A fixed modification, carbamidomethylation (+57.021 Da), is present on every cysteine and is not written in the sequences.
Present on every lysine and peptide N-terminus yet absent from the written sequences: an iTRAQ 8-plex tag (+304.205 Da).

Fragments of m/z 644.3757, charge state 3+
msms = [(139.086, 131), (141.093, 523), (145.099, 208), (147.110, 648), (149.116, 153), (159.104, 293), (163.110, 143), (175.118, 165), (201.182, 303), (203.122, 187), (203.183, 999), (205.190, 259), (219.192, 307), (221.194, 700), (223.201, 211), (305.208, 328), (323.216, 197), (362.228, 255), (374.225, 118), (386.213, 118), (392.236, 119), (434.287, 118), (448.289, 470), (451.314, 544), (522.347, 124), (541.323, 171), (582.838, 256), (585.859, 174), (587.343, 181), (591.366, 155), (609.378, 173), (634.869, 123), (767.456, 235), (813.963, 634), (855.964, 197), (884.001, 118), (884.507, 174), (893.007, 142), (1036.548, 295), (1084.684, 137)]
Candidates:
  SAKPGDSASAK, probability 90%
Formula: C62[13C]21H143N22[15N]3O26; Monoisotopic mass: 1930.1252 Da; Intensity explained: 26%; Cleavages seen: 6 of 10; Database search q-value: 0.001; Organism: Penaeus vannamei; Neutral mass: 1930.105 Da; Peptide ends: one end was not made by the enzyme
What each peak is: 451.314 (y1), 448.289 (b3^2), 305.208 (tag ion), 1036.548 (y8), 582.838 (b6^2), 767.456 (y5), 609.378 (y3), 591.366 (y3-H2O), 522.347 (y2), 392.236 (b1), 434.287 (y1-NH3)

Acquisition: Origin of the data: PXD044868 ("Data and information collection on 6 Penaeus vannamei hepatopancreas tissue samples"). Sample species: Penaeus vannamei. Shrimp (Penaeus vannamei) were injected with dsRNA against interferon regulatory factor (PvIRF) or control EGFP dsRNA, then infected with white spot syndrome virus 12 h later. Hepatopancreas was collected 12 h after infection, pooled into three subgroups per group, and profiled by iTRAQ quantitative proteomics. Recorded for this sample: material: hepatopancreas; treatment: white spot syndrome virus infection; time: 12 h post infection. The proteins were cleaved with trypsin. The experiment used Q Exactive HF as its mass spectrometer.